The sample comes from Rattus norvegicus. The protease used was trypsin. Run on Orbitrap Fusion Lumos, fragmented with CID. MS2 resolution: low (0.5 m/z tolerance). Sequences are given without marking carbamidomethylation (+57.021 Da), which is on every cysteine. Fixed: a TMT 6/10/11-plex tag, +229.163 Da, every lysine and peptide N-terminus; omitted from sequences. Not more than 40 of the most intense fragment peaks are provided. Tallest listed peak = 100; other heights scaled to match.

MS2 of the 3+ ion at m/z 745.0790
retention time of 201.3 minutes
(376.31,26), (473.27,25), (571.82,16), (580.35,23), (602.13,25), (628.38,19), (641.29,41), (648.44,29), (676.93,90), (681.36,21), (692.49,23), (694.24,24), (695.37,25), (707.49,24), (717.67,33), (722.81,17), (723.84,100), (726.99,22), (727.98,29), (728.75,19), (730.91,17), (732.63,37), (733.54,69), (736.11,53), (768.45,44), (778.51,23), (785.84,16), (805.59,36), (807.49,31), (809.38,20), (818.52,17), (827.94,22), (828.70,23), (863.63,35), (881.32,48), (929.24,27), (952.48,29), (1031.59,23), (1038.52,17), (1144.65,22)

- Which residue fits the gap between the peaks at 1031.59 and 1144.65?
  The difference is 113.06, which corresponds to leucine or isoleucine (L/I), residue mass 113.08.

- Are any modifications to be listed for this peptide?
  Yes, it has oxidation on M15.

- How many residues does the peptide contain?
  16 residues long.

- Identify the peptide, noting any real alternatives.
  DFSLLPELHALSTGM[Oxidation]K (prob. 99%)

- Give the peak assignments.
  676.93: b10++ | 733.54: b11++ | 881.32: y6+ | 768.45: y5+ | 641.29: b9++ | 805.59: b5+ | 952.48: y7+ | 376.31: y1+ | 602.13: y9++ | 1031.59: b7+ | 692.49: b4+ | 580.35: y3+ | 1144.65: b8+ | 827.94: y13++ or b13++ | 681.36: y4+ | 818.52: b13-H2O++

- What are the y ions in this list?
  y1, y3, y4, y5, y6, y7 and y9.

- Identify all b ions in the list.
  b4, b5, b7, b8, b9, b10 and b11.

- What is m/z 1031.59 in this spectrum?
  Peak m/z 1031.59 -> b7+: the first 7 residues (DFSLLPE), charge 1+.